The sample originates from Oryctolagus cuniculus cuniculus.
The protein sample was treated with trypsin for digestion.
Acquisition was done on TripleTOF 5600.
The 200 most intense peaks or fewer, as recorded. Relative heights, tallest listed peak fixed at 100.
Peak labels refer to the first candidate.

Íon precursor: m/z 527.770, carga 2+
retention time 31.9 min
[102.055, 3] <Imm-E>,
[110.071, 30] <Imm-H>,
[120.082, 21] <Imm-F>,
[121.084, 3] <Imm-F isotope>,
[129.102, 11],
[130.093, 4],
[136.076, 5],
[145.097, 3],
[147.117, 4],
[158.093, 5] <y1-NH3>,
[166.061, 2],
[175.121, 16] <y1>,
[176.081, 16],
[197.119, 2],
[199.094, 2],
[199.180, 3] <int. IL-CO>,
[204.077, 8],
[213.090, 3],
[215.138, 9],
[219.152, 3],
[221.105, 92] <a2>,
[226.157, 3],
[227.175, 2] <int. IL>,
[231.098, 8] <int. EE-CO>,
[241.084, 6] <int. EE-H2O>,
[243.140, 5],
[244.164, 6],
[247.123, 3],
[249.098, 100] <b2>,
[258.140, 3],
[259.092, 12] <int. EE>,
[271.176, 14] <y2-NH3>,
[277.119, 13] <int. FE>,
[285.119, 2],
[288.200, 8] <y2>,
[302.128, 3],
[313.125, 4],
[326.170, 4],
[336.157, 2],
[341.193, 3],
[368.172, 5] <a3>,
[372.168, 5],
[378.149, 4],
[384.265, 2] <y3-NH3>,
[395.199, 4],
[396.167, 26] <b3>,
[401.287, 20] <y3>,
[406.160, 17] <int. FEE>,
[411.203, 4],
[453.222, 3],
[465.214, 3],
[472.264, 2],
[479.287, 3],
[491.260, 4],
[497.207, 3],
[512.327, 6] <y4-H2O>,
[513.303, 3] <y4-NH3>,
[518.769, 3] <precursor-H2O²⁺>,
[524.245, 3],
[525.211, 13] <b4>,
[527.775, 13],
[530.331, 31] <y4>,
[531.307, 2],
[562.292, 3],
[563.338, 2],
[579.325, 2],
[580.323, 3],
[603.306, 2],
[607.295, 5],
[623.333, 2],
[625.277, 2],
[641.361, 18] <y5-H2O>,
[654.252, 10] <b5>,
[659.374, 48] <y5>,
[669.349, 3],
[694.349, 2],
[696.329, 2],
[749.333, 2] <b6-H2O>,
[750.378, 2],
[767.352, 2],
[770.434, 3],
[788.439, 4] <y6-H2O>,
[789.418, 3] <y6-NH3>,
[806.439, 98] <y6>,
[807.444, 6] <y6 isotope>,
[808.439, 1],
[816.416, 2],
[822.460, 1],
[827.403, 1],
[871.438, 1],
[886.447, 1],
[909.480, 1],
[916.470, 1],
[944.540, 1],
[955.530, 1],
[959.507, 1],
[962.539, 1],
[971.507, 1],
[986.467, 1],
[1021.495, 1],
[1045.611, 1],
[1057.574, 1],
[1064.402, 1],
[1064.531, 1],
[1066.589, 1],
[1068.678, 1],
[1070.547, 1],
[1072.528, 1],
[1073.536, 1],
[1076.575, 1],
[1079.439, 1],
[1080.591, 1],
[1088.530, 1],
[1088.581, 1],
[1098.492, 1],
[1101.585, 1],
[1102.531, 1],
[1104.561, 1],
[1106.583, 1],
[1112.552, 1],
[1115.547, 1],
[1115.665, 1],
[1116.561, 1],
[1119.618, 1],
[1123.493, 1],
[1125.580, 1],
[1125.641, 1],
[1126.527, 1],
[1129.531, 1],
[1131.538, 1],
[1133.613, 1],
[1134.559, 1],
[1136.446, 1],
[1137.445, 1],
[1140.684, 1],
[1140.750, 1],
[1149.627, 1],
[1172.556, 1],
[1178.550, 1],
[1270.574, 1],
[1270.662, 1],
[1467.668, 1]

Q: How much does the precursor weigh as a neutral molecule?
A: 1053.525 Da, calculated as (m/z − 1.00728) × 2.

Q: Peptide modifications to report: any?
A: Yes, the peptide is modified: cyclisation to pyroglutamate on the N-terminus.

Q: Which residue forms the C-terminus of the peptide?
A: Arginine (R).

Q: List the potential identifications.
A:
  (-17.03)-QHFEEILR | secure

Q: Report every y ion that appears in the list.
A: y1, y2, y3, y4, y5 and y6.

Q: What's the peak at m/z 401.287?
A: The ion y3 gives the peak at m/z 401.287; it corresponds to the last 3 residues (ILR), charge 1+.